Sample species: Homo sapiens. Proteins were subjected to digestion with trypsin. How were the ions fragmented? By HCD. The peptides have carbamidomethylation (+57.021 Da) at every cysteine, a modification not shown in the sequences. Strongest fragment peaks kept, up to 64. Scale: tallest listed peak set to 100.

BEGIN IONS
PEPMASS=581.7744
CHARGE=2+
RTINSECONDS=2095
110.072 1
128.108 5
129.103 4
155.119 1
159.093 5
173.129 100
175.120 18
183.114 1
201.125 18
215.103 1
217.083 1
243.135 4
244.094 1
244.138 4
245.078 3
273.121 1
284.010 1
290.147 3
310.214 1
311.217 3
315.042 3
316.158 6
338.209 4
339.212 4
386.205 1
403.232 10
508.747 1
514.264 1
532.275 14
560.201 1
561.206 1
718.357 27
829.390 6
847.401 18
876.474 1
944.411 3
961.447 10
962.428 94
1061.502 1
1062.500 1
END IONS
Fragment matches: a2 at 173.129, y7 at 962.428, y5 at 718.357, b2 at 201.125, y6 at 847.401, y1 at 175.120, y4 at 532.275, y3 at 403.232, y6-H2O at 829.390, immonium W at 159.093, internal EI at 243.135, internal DQ(+0.98) at 245.078, y2 at 290.147, y7-H2O at 944.411, y3-NH3 at 386.205, y2-NH3 at 273.121, y8 isotope at 1062.500, internal VD at 215.103, b2-H2O at 183.114, internal DQ(+0.98)WE at 560.201, y4-H2O at 514.264, internal DQ(+0.98)-CO at 217.083, y8 at 1061.502
Putative IDs:
1. TVDQ(+0.98)WEIDR, 99%
PTMs: deamidation on Q4
Molecular formula: C50H75N13O19
Monoisotopic mass: 1161.5302 Da
Mass error: +3.5 ppm
Explained intensity: 86%
Protein match: Tyrosine-protein kinase FRK (FRK, P42685)
Location: 223-231
Order not shown by the fragments: none